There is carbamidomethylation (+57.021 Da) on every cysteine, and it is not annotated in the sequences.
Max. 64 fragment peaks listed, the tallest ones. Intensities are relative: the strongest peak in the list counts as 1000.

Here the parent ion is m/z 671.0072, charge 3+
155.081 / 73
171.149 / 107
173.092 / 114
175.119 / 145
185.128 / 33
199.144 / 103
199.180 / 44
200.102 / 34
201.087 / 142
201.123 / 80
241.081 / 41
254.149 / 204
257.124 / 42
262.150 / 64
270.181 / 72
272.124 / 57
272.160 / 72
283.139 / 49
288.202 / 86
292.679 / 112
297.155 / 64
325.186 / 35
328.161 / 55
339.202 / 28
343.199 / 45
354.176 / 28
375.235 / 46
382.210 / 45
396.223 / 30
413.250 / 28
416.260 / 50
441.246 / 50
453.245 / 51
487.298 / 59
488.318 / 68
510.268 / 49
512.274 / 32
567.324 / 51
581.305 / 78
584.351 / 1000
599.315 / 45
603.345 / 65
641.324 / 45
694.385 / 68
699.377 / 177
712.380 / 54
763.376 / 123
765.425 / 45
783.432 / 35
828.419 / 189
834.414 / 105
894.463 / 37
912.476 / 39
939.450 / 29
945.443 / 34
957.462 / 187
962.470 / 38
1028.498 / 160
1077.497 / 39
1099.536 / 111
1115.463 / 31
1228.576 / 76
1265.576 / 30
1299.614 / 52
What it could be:
1. ATVAGAGALAEAAEEDPAQLR - 99%
Molecular formula: C84H139N25O32 | Theoretical neutral mass: 2010.0018 Da | Backbone bonds with an ion: 16 of 20 | From protein: Pyrroline-5-carboxylate reductase (proC, Q5LUZ1) | Organism: Ruegeria pomeroyi | Observed mass: 2010.000 Da | Order not shown by the fragments: A1-T2, G5-A8
Annotation: 175.119 y1; 288.202 y2; 416.260 y3; 487.298 y4; 584.351 y5; 292.679 y5²⁺; 699.377 y6; 828.419 y7; 957.462 y8; 1028.498 y9; 1099.536 y10; 1228.576 y11; 1299.614 y12; 173.092 b2; 272.160 b3; 343.199 b4; 599.315 b8; 783.432 b10; 912.476 b11; 567.324 y5-NH3; 939.450 y8-H2O; 155.081 b2-H2O; 254.149 b3-H2O; 325.186 b4-H2O; 382.210 b5-H2O; 453.245 b6-H2O; 510.268 b7-H2O; 581.305 b8-H2O; 694.385 b9-H2O; 765.425 b10-H2O; 894.463 b11-H2O; 185.128 int(AL); 200.102 int(AQ); 201.087 int(AE); 201.123 int(TV); 257.124 int(AGAG); 272.124 int(AEA); 297.155 int(PAQ)
Further peaks fit a co-eluting peptide: VVALSGGYSTDQACDLLSR (3+), giving 199.144 b2; 262.150 y2; 270.181 b3; 375.235 y3; 488.318 y4; 603.345 y5; 763.376 y6; 834.414 y7; 962.470 y8; 1077.497 y9; 1265.576 y11

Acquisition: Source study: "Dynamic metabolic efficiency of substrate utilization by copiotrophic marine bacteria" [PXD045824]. Species listed for the study: Alteromonas macleodii and Ruegeria pomeroyi DSS-3. Conditions of this sample: strain: DSS-3; material: cells; medium: acetate. The protease here was trypsin. Instrument: Orbitrap Fusion.